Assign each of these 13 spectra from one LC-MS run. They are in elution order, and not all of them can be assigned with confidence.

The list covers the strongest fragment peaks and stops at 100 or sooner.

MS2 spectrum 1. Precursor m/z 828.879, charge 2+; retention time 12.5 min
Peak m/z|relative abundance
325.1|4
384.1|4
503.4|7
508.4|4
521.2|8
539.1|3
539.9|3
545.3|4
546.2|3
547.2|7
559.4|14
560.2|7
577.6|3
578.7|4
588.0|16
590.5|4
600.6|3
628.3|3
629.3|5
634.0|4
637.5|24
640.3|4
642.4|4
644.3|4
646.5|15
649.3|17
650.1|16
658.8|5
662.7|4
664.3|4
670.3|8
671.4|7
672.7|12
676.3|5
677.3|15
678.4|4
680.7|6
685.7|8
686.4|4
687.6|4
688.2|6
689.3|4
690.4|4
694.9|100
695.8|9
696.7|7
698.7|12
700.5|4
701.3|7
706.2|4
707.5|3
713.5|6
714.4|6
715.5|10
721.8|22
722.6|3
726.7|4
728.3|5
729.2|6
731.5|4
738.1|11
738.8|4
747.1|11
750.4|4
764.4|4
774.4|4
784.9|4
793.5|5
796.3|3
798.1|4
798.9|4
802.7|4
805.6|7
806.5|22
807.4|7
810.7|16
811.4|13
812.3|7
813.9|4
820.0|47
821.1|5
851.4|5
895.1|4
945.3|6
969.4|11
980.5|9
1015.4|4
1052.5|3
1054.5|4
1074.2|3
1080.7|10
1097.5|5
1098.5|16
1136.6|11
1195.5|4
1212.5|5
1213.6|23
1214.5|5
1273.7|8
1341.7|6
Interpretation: TLTKDEYERHN[Deamidated]SY
Match probability: 98%
Mods: deamidation on N11; Calculated monoisotopic mass: 1655.7427 Da; Backbone bonds with an ion: 9 of 12
Fragment annotation: y3+ +N[Deamidated]SY 384.1, y4+ +H 521.2, y5+ +R 677.3, y6+ +E 806.5, y7+ +Y 969.4, y8+ +E 1098.5, y9+ +D 1213.6, y11++ +TK 721.8, b5+ 559.4, b7+ +EY 851.4, b8+ +E 980.5, b9+ +R 1136.6, b10+ +H 1273.7, b10++ 637.5, b11++ +N[Deamidated] 694.9, y9-H2O+ 1195.5, b6-H2O+ 670.3, p-H2O++ 820.0, b5+ M+1 560.2, y5+ M+1 678.4, y6+ M+1 807.4, y9+ M+1 1214.5

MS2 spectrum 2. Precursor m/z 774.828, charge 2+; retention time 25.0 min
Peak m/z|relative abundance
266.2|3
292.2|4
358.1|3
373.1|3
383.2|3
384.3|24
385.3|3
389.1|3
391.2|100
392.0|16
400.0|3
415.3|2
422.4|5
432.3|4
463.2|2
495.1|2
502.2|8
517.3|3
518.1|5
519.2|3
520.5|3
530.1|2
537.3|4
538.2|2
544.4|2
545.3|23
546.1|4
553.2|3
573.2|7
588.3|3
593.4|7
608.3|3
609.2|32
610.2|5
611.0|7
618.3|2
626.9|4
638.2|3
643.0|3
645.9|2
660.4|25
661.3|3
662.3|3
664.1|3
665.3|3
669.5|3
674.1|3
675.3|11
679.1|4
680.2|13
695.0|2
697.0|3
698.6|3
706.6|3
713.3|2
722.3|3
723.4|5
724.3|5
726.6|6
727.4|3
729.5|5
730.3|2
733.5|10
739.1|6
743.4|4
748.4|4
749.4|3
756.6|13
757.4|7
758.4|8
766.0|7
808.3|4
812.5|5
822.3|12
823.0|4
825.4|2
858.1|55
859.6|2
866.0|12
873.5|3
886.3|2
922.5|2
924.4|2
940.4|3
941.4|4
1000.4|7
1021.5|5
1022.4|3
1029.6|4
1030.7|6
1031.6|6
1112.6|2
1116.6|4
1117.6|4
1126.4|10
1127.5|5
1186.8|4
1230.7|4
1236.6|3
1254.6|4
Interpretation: C[Carbamidomethyl]GTTQNYDADQKF with an M+1 precursor
Match probability: 90%
Mods: carbamidomethylation on C1; Calculated monoisotopic mass: 1546.6358 Da; Backbone bonds with an ion: 7 of 12
Fragment annotation: y4+ 537.3, y5+ +A 608.3, y6+ +D 723.4, y7+ +Y 886.3, y8+ +N 1000.4, b7+ 825.4, b8+ +D 940.4, b10+ +AD 1126.4, b11+ +Q 1254.6, b5-H2O+ 530.1, b7-NH3+ 808.3, b10+ M+1 1127.5

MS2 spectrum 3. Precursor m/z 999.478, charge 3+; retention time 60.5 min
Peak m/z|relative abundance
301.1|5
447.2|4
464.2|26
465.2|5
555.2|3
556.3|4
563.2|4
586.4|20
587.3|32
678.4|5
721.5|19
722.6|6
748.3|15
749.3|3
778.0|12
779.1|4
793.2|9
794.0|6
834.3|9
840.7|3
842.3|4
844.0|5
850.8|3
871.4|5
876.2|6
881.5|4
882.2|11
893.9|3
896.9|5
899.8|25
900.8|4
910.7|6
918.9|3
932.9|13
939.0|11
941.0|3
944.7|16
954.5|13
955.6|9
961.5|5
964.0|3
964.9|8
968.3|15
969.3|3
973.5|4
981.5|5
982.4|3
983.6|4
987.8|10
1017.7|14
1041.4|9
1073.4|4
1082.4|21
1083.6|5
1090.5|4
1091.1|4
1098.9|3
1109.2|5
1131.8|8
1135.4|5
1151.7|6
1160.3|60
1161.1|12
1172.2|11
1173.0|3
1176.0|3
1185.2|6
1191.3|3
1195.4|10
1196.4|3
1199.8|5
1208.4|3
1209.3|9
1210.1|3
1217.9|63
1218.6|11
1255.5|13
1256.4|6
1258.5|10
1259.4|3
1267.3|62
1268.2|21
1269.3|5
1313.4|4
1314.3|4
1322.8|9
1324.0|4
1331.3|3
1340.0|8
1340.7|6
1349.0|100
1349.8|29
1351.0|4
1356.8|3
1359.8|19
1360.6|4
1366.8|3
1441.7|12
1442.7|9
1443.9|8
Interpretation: NWYVDGVEVHNAKTKPREEQFN[Deamidated]STF
Match probability: 55%
Other contenders: NWYVDGVEVHNAKTKPREEQ[Deamidated]FNSTF (35%)
The site of the modification is ambiguous.
Fragment annotation, assuming the first: y10+ 1255.5, y16++ 968.3, y17++ +V 1017.7, y18++ +E 1082.4, y19++ +V 1131.8, y20++ +G 1160.3, y21++ +D 1217.9, y22++ +V 1267.3, y23++ +Y 1349.0, y24++ +W 1441.7, b2+ +NW 301.1, b3+ +Y 464.2, b4+ +V 563.2, b5+ +D 678.4, b7+ +GV 834.3, b15++ 871.4, b24+++ 944.7, b3-NH3+ 447.2, y15++ or y23+++ 899.8, b3+ M+1 465.2, y10+ M+1 1256.4

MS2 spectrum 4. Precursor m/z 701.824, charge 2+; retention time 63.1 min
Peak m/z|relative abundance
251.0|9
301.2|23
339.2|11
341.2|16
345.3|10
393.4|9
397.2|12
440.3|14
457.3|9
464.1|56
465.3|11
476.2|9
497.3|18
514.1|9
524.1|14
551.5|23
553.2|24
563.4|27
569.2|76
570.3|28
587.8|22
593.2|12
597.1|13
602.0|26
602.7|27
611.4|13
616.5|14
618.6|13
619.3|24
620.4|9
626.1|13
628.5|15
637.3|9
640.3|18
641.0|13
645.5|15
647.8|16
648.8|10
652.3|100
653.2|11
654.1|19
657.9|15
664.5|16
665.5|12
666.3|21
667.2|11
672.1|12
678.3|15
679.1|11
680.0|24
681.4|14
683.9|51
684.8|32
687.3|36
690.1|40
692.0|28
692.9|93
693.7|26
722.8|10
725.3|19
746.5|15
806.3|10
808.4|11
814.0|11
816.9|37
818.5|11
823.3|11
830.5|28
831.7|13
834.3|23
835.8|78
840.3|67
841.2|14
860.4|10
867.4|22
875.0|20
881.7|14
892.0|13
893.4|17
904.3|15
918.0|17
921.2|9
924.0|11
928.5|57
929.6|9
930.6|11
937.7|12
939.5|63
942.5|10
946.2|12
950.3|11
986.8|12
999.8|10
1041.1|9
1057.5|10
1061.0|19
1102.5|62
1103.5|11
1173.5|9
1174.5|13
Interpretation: NWYVDGVEVHNA
Match probability: 99%
Mods: none; Calculated monoisotopic mass: 1401.6313 Da; Backbone bonds with an ion: 7 of 11; Peptide ends: one end was not made by the enzyme
Fragment annotation: y3+ +HNA 341.2, y4+ +V 440.3, y5+ +E 569.2, y7+ +GV 725.3, y8+ +D 840.3, y9+ +V 939.5, y10+ +Y 1102.5, b2+ +NW 301.2, b3+ +Y 464.1, b4+ +V 563.4, b5+ +D 678.3, y8-NH3+ 823.3, p-H2O++ 692.9, b3+ M+1 465.3, y5+ M+1 570.3, y8+ M+1 841.2, y10+ M+1 1103.5

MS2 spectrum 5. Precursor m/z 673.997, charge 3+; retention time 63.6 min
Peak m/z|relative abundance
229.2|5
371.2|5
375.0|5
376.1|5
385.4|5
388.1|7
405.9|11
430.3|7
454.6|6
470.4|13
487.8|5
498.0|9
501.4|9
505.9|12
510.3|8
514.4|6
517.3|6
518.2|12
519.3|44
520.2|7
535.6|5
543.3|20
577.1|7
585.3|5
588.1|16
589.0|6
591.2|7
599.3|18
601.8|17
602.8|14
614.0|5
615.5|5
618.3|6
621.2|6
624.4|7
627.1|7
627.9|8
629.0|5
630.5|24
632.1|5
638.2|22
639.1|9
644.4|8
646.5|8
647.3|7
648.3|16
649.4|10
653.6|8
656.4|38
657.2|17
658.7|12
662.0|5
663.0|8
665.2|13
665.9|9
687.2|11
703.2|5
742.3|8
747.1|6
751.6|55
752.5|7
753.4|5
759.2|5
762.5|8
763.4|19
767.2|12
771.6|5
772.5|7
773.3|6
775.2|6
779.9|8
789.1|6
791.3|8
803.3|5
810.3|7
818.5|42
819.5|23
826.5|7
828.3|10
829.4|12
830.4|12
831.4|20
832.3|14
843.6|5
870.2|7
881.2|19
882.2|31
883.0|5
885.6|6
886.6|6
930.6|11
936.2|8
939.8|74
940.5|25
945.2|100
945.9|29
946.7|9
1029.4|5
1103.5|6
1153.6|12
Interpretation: AADTC[Carbamidomethyl]PEVKMVGLEGSDKL
Match probability: 99%
Mods: carbamidomethylation on C5; Calculated monoisotopic mass: 2018.9653 Da; Backbone bonds with an ion: 10 of 18; Peptide ends: one end was not made by the enzyme
Fragment annotation: y6+ 648.3, y8+ +GL 818.5, y12++ 638.2, y15++ +C[Carbamidomethyl]PE 831.4, y16++ +T 882.2, y17++ +D 939.8, b10+ 1103.5, b11++ +V 601.8, b13++ +GL 687.2, b15++ +EG 779.9, b17++ +SD 881.2, b18++ +K 945.2, y17-H2O++ 930.6, b10-H2O++ 543.3, y5+ or b5+ 519.3, b12++ or b18+++ 630.5, b14-H2O++ or y14-H2O++ 742.3, y14++ or b14++ 751.6, y8+ M+1 819.5

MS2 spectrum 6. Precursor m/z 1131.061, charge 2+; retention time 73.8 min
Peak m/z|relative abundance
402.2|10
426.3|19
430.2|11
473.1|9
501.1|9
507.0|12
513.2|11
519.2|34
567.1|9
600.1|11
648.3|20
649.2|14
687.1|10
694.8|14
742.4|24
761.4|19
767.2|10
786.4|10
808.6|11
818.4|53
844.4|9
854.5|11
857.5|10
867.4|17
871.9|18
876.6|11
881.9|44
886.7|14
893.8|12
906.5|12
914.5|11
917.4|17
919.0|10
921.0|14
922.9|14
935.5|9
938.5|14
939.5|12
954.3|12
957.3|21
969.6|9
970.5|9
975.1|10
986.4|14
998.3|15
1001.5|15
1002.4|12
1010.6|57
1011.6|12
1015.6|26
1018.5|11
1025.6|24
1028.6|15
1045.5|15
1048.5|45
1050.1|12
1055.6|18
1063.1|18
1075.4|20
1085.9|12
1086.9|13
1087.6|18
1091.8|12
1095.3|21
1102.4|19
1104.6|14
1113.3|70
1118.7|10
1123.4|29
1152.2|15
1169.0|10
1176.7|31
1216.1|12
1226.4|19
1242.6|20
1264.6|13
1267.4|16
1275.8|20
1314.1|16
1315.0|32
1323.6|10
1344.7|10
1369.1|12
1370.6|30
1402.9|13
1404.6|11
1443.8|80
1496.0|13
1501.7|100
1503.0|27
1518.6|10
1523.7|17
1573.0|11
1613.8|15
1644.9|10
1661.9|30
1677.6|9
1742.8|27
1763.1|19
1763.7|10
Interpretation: LQAADTC[Carbamidomethyl]PEVKMVGLEGSDKL
Match probability: 99%
Mods: carbamidomethylation on C7; Calculated monoisotopic mass: 2260.1079 Da; Backbone bonds with an ion: 14 of 20; Peptide ends: one end was not made by the enzyme
Fragment annotation: y5+ 519.2, y6+ +E 648.3, y7+ +L 761.4, y8+ +G 818.4, y9+ +V 917.4, y10+ +M 1048.5, y11+ +K 1176.7, y12+ +V 1275.8, y13+ +E 1404.6, y14+ +P 1501.7, y15+ +C[Carbamidomethyl] 1661.9, y16+ +T 1763.1, y16++ 881.9, y18++ +AD 975.1, y19++ +A 1010.6, b6+ 600.1, b8+ +C[Carbamidomethyl]P 857.5, b9+ +E 986.4, b12+ +VKM 1344.7, b13+ +V 1443.8, b15+ +GL 1613.8, b16+ +E 1742.8, y15-NH3+ 1644.9, b7-H2O+ 742.4

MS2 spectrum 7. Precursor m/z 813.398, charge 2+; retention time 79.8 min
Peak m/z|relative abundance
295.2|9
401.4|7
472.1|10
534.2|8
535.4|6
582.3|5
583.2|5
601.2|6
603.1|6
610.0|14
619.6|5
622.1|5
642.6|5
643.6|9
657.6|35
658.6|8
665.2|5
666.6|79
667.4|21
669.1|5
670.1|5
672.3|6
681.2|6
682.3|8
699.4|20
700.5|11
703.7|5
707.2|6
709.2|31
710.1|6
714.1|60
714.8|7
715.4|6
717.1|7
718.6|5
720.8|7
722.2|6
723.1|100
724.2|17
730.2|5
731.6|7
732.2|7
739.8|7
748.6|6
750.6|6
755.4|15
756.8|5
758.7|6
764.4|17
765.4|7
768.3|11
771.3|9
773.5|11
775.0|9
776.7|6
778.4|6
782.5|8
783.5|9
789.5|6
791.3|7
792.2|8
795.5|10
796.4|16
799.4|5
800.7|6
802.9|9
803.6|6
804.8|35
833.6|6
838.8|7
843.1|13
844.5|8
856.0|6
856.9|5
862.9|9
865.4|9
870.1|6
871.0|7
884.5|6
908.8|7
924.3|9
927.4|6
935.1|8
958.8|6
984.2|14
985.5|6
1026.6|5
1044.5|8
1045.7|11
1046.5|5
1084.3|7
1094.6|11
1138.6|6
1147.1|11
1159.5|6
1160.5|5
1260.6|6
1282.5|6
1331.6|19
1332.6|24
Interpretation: LQMN[Deamidated]SLRAEDTALY
Match probability: 60%
Other contenders: LQ[Deamidated]MNSLRAEDTALY (40%)
The site of the modification is ambiguous.
Fragment annotation, assuming the first: y2+ +LY 295.2, y5+ +DTA 582.3, y7+ +AE 782.5, y10+ +SLR 1138.6, b7+ 844.5, b9+ +AE 1044.5, b10+ +D 1159.5, b11+ +T 1260.6, b12+ +A 1331.6, b12++ 666.6, b13++ +L 723.1, y7-H2O+ 764.4, b9-H2O+ 1026.6, b12-H2O++ 657.6, p-H2O++ 804.8, y7-H2O+ M+1 765.4, b10+ M+1 1160.5

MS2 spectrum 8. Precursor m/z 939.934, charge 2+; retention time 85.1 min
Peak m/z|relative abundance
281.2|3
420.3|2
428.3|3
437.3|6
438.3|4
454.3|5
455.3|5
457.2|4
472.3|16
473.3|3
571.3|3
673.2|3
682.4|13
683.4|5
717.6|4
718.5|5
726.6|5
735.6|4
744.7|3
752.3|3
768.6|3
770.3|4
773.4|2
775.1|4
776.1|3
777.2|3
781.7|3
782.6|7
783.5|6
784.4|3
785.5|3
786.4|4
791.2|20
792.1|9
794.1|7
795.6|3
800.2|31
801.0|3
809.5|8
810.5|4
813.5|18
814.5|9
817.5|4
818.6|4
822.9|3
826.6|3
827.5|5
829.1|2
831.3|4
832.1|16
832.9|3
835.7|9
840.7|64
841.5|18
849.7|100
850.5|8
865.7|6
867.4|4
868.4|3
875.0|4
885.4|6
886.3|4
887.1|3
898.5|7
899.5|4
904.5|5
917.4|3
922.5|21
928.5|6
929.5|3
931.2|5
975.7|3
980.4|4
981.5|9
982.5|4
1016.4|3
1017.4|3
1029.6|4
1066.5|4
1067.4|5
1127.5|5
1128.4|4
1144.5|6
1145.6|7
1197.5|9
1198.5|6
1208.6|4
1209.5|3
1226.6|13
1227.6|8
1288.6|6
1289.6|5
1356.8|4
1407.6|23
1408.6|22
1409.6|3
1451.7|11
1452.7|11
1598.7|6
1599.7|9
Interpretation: KNTQPIMN[Deamidated]TN[Deamidated]GSYFVY
Match probability: 99%
Mods: deamidation on N8 and deamidation on N10; Calculated monoisotopic mass: 1877.8506 Da; Backbone bonds with an ion: 10 of 15
Fragment annotation: y2+ +VY 281.2, y3+ +F 428.3, y9+ 1066.5, y10+ +M 1197.5, y12+ +PI 1407.6, b4+ 472.3, b6+ +PI 682.4, b7+ +M 813.5, b8+ +N[Deamidated] 928.5, b9+ +T 1029.6, b10+ +N[Deamidated] 1144.5, b12+ +GS 1288.6, b13+ +Y 1451.7, b14+ +F 1598.7, b14++ 800.2, b15++ +V 849.7, b4-H2O+ 454.3, b4-NH3+ 455.3, b10-NH3+ 1127.5, b15-H2O++ 840.7, a7+ 785.5, b4+ M+1 473.3, b6+ M+1 683.4, b7+ M+1 814.5, b8+ M+1 929.5, b10-NH3+ M+1 1128.4, y10+ M+1 1198.5, b12+ M+1 1289.6, y12+ M+1 1408.6, b13+ M+1 1452.7

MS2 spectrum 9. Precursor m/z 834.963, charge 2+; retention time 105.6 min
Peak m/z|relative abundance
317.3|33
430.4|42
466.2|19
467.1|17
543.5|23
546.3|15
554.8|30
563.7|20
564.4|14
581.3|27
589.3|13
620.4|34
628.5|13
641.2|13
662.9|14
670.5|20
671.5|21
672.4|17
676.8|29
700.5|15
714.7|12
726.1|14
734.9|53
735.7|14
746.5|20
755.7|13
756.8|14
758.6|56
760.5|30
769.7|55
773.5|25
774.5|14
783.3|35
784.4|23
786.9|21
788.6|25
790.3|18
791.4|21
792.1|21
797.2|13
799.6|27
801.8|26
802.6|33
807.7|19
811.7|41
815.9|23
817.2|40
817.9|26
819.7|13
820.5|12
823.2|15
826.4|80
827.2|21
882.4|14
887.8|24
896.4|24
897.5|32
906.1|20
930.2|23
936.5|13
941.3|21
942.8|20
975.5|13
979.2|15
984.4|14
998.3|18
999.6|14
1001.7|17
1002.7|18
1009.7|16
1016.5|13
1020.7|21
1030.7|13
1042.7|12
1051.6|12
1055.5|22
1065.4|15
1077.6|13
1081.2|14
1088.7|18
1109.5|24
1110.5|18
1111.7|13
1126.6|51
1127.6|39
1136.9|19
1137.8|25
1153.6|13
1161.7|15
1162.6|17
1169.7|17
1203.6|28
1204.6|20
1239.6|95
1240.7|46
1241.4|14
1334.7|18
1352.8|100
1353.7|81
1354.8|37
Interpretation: SLGAHN[Deamidated]TTLTEILKGL
Match probability: 98%
Mods: deamidation on N6; Calculated monoisotopic mass: 1667.9094 Da; Backbone bonds with an ion: 9 of 15
Fragment annotation: y3+ +KGL 317.3, y4+ +L 430.4, y5+ +I 543.5, y7+ +TE 773.5, y10+ +TTL 1088.7, y11+ +N[Deamidated] 1203.6, y14++ +GAH 734.9, b5+ 466.2, b6+ +N[Deamidated] 581.3, b8+ +TT 783.3, b9+ +L 896.4, b11+ +TE 1126.6, b12+ +I 1239.6, b12++ 620.4, b13+ +L 1352.8, b15++ +KG 769.7, b11-NH3+ 1109.5, b13-H2O+ 1334.7, p-H2O++ 826.4, y7+ M+1 774.5, b8+ M+1 784.4, b11-NH3+ M+1 1110.5, b11+ M+1 1127.6, y11+ M+1 1204.6, b12+ M+1 1240.7, b13+ M+1 1353.7

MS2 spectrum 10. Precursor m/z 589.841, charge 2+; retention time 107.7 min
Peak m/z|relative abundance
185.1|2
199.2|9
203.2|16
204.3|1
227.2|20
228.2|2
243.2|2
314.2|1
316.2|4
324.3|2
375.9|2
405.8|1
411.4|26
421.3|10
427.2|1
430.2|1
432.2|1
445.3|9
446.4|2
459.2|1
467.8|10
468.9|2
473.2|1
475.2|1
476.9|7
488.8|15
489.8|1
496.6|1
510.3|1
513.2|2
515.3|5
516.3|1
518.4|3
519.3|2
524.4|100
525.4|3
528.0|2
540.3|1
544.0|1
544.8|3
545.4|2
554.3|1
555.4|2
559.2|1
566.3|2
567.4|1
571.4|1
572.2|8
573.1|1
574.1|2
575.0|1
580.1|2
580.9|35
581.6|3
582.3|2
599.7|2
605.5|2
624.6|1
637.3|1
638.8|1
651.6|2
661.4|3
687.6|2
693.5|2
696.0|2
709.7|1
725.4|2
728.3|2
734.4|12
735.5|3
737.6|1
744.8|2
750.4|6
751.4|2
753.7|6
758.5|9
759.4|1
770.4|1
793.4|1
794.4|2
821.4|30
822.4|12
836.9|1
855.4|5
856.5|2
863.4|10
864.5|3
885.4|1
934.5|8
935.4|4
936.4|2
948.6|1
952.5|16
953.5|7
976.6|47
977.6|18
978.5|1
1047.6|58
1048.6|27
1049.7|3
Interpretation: LLPPPSEELAL
Match probability: 90%
Mods: none; Calculated monoisotopic mass: 1177.6594 Da; Backbone bonds with an ion: 8 of 10; Peptide ends: one end was not made by the enzyme
Fragment annotation: y2+ +AL 203.2, y3+ +L 316.2, y4+ +E 445.3, y6+ +SE 661.4, y7+ +P 758.5, y8+ +P 855.4, y9+ +P 952.5, b2+ +LL 227.2, b4+ +PP 421.3, b5+ +P 518.4, b7+ +SE 734.4, b8+ +E 863.4, b9+ +L 976.6, b10+ +A 1047.6, y2-H2O+ 185.1, y9-H2O+ 934.5, a2+ 199.2, p-H2O++ 580.9, y4+ M+1 446.4, b7+ M+1 735.5, y7+ M+1 759.4, y8+ M+1 856.5, b8+ M+1 864.5, y9-H2O+ M+1 935.4, y9+ M+1 953.5, b9+ M+1 977.6, b10+ M+1 1048.6

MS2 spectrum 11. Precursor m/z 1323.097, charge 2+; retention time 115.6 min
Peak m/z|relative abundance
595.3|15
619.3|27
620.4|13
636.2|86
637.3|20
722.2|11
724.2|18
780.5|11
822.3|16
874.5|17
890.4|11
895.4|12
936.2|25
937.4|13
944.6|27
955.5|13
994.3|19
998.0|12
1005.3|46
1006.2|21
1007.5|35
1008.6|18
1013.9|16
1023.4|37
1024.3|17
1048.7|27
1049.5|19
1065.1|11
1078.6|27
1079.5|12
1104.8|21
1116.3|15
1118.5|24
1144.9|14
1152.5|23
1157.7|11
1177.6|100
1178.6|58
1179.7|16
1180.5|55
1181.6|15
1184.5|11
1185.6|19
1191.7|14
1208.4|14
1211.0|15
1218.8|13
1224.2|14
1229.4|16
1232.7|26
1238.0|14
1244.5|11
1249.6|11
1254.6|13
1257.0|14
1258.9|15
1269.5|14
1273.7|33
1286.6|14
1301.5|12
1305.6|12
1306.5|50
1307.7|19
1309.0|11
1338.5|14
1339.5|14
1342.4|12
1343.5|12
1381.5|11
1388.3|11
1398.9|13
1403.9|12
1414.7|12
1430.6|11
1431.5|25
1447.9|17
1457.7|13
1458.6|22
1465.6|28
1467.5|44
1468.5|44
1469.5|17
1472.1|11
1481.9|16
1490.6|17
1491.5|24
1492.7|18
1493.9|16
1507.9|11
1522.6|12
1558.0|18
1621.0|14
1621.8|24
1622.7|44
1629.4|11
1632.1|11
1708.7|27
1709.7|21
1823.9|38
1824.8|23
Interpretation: VKGFYPSDIAVEWESN[Deamidated]GQPENNY with an M+1 precursor
Match probability: 65%
Other contenders: VKGFYPSDIAVEWESN[Deamidated]GQ[Deamidated]PENNY (5%); VKGFYPSDIAVEWESNGQPEN[Deamidated]NY with an M+1 precursor (5%); something unlisted (25%)
Fragment annotation, assuming the first: y5+ 636.2, y8+ +N[Deamidated]GQ 936.2, y9+ +S 1023.4, y10+ +E 1152.5, y11+ +W 1338.5, y12+ +E 1467.5, b5+ 595.3, b9+ 1007.5, b10+ +A 1078.6, b11+ +V 1177.6, b12+ +E 1306.5, b14+ +WE 1621.8, b16+ +SN[Deamidated] 1823.9, y5+ M+1 637.3, b9+ M+1 1008.6, y9+ M+1 1024.3, b10+ M+1 1079.5, b11+ M+1 1178.6, b12+ M+1 1307.7, y11+ M+1 1339.5, y12+ M+1 1468.5, b16+ M+1 1824.8

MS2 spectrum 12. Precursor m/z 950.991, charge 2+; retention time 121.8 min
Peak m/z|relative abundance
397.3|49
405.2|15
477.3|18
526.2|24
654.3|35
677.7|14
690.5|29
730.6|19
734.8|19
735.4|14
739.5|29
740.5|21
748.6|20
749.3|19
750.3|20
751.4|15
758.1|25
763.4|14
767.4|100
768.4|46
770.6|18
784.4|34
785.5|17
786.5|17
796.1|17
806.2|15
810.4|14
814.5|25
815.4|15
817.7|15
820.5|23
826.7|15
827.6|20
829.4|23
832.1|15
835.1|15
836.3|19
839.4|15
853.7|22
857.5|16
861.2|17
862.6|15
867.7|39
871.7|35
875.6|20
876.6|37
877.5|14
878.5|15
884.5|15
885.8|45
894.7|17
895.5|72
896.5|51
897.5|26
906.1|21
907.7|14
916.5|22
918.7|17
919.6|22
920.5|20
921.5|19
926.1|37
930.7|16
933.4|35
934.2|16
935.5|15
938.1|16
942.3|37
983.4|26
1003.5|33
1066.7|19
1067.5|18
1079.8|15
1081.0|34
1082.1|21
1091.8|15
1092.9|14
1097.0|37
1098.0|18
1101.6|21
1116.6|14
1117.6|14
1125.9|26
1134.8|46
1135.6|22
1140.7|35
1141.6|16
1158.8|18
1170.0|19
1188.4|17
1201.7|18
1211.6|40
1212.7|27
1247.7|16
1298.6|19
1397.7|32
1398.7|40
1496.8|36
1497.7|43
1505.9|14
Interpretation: PPSDEQLKSGTASVVC[Carbamidomethyl]LL
Match probability: 99%
Mods: carbamidomethylation on C16; Calculated monoisotopic mass: 1899.9612 Da; Backbone bonds with an ion: 13 of 17
Fragment annotation: y3+ +C[Carbamidomethyl]LL 405.2, y8+ 862.6, y9+ +G 919.6, y11+ +KS 1134.8, y12+ +L 1247.7, y15++ +DEQ 810.4, b4+ 397.3, b5+ +E 526.2, b6+ +Q 654.3, b7+ +L 767.4, b8+ +K 895.5, b11+ +SGT 1140.7, b12+ +A 1211.6, b13+ +S 1298.6, b14+ +V 1397.7, b15+ +V 1496.8, y11-H2O+ 1116.6, y11-NH3+ 1117.6, b7-H2O+ 749.3, b7-NH3+ 750.3, b8-NH3+ 878.5, p-H2O++ 942.3, b7+ M+1 768.4, b8+ M+1 896.5, y11+ M+1 1135.6, b11+ M+1 1141.6, b12+ M+1 1212.7

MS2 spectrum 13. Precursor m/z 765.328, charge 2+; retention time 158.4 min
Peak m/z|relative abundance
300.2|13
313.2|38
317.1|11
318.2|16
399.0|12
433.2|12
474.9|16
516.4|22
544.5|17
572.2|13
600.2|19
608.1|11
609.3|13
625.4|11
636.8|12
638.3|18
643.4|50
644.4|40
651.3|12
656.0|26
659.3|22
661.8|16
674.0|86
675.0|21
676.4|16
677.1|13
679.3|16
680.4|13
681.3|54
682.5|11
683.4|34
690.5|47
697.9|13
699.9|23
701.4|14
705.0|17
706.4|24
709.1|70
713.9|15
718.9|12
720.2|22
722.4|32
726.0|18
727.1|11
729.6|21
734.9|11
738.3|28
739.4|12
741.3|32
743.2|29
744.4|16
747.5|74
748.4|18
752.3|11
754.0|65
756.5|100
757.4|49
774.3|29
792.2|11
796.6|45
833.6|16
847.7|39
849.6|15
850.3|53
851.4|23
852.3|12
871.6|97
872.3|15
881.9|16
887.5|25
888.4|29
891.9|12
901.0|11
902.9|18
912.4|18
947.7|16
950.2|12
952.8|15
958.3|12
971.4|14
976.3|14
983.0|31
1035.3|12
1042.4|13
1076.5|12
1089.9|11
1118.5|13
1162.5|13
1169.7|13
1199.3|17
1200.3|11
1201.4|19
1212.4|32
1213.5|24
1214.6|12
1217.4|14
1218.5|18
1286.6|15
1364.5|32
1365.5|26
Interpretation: N[Deamidated]TTPPMLDSDGSFF
Match probability: 90%
Mods: deamidation on N1; Calculated monoisotopic mass: 1528.6392 Da; Backbone bonds with an ion: 7 of 13
Fragment annotation: y2+ +FF 313.2, y5+ +DGS 572.2, y6+ +S 659.3, y7+ +D 774.3, y8+ +L 887.5, y11+ +PPM 1212.4, b3+ +N[Deamidated]TT 318.2, b6+ +PPM 643.4, b8+ +LD 871.6, b9+ +S 958.3, b12+ +DGS 1217.4, b13+ +F 1364.5, b3-H2O+ 300.2, b6-H2O+ 625.4, b7-H2O+ 738.3, p-H2O++ 756.5, y11+ M+1 1213.5, b13+ M+1 1365.5

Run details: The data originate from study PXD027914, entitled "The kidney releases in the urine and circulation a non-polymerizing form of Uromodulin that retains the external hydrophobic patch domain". The sample derives from Homo sapiens. The digesting enzyme was chymotrypsin. Fragmentation was carried out by CID. Fragments were measured at unit resolution, so match them within 0.5 m/z.